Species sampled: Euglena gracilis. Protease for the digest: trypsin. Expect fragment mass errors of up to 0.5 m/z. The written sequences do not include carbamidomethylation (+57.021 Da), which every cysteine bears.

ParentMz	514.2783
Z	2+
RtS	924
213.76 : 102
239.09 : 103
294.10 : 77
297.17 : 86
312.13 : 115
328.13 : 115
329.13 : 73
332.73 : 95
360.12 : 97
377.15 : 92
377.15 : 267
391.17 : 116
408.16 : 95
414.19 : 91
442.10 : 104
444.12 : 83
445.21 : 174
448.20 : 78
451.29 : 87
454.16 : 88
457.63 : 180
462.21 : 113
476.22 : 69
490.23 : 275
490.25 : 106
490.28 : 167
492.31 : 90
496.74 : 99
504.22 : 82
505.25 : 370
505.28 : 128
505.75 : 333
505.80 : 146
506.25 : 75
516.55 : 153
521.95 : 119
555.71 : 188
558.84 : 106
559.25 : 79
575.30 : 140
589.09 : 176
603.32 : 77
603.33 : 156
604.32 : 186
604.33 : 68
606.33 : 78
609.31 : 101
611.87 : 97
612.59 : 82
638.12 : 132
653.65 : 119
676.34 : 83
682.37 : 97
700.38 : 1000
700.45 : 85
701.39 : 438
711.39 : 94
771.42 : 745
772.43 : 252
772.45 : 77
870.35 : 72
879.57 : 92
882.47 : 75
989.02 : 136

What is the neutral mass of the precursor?
1026.542 Da, which is the difference m/z − 1.00728 multiplied by 2.

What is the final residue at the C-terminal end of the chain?
R, arginine.

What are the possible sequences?
QQAPLISDR
Confidence: 99%

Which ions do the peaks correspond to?
b2-H2O at 239.09 | b3 at 328.13 | y3-NH3 at 360.12 | y3 at 377.15 | b4-NH3 at 408.16 | y4 at 490.23 | precursor-H2O^2 at 505.25 | y5 at 603.33 | y6-H2O at 682.37 | y6 at 700.38 | y7 at 771.42 | y7 iso1 at 772.43 | y8-NH3 at 882.47

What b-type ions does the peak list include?
b3.

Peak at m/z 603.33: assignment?
The peak at m/z 603.33 is assigned to y5, which represents the last 5 residues (LISDR), charge 1+.

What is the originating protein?
Cytochrome b559 subunit alpha (psbE, P05333), residues 61 to 69.

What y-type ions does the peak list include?
y3, y4, y5, y6 and y7.